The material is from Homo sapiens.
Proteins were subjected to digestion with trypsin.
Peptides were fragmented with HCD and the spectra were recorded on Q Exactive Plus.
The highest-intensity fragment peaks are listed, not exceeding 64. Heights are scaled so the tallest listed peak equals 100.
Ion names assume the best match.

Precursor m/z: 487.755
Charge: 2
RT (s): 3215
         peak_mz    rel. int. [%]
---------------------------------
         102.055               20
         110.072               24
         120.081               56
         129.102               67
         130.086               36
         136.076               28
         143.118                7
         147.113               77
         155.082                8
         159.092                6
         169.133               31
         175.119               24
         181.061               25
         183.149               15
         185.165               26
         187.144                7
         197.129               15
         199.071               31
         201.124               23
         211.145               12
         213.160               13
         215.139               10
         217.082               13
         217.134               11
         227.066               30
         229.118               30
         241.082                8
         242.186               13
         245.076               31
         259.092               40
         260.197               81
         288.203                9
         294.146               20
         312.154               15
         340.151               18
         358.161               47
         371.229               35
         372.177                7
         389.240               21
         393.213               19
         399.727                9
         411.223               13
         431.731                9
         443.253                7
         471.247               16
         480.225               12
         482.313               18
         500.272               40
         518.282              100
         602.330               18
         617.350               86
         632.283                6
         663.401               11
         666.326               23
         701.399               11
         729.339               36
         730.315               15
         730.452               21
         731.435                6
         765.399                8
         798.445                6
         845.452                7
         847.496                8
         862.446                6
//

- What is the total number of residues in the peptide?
  Residue count: 8.

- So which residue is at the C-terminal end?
  Lysine, K.

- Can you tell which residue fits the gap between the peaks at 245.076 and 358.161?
  For a gap of 113.085, the match is leucine or isoleucine (L/I), with residue mass 113.084.

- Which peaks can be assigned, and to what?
  147.113 is y1 +K, 260.197 is y2 +I, 389.240 is y3 +E, 518.282 is y4 +E, 617.350 is y5 +V, 245.076 is b2 +ED, 358.161 is b3 +L, 129.102 is y1-H2O, 130.086 is y1-NH3, 242.186 is y2-H2O, 371.229 is y3-H2O, 500.272 is y4-H2O, 227.066 is b2-H2O, 340.151 is b3-H2O, 102.055 is a1, 217.082 is a2, 185.165 is int LV-CO, 201.124 is int DL-CO, 213.160 is int LV, 229.118 is int DL, 241.082 is int EE-H2O, 259.092 is int EE, 372.177 is int EEI, 471.247 is int LVEE

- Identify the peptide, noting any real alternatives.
  EDLVEEIK, probability 99%

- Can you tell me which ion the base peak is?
  The ion y4 gives the peak at m/z 518.282; it corresponds to the last 4 residues (EEIK), charge 1+.

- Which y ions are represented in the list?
  y1, y2, y3, y4 and y5.

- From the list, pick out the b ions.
  b2 and b3.

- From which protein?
  Histidine--tRNA ligase, cytoplasmic (HARS1, P12081), residues 492 to 499.